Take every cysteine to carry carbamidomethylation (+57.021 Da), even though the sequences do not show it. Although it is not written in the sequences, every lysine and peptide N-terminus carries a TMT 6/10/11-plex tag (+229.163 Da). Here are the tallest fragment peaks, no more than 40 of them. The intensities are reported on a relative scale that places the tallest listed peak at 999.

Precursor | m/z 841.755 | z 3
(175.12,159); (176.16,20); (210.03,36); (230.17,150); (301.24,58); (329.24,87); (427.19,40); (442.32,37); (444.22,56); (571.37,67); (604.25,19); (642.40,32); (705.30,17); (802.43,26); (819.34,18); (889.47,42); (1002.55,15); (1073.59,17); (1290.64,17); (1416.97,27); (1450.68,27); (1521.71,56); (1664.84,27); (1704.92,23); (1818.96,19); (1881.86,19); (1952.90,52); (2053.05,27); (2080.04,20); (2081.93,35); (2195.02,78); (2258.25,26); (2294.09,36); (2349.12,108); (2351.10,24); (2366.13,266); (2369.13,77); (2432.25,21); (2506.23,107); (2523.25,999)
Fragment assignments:
- 175.12: y1
- 230.17: tag ion
- 301.24: a1
- 329.24: b1
- 427.19: y4-17
- 442.32: b2
- 444.22: y4
- 571.37: b3
- 604.25: y5
- 642.40: b4
- 705.30: y6
- 802.43: b5
- 819.34: y7
- 889.47: b6
- 1002.55: b7
- 1073.59: b8
- 1290.64: y9
- 1450.68: y10
- 1521.71: y11
- 1704.92: b11
- 1818.96: b12
- 1881.86: y14
- 1952.90: y15
- 2080.04: b14
- 2081.93: y16
- 2195.02: y17
- 2349.12: b17
- 2523.25: prec
Peptide: VLEACSIACNKNTCPGDR
Match probability: 99%
Formula: C97[13C]8H177N29[15N]2O34S3
Intensity explained: 77%
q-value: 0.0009
Protein match: Serine hydroxymethyltransferase, cytosolic (SHMT1, P34896)
Organism: Homo sapiens

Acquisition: The sample comes from Homo sapiens. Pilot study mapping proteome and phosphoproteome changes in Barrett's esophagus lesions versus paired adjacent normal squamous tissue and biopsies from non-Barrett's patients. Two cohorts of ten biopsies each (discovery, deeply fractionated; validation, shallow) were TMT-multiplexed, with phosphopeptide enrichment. Sample conditions: material: esophageal biopsy; multiplexed: Barrett's esophagus, paired adjacent normal and non-Barrett's control biopsies. Protein cleavage by trypsin. Spectra were acquired on Q Exactive HF-X. Note that fragments of known charge are reported as if singly charged.